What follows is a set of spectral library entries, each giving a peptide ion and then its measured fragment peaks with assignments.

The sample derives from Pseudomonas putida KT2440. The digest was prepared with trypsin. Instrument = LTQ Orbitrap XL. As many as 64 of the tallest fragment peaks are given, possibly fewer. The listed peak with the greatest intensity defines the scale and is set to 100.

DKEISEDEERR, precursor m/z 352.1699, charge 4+
102.056	6	imm. E
112.087	22	imm. R-NH3
129.102	76	?
166.114	15	y2²⁺
175.119	77	y1
197.129	14	?
230.633	13	y3²⁺
272.170	14	?
295.155	47	y4²⁺
343.692	87	?
355.161	6	b3-H2O
373.170	22	b3
408.183	30	y6-H2O²⁺
417.190	72	y6²⁺
460.706	100	y7²⁺
486.292	12	?
487.291	24	?
529.294	7	?
575.316	15	?
588.332	7	?
Reliability: firm, 99%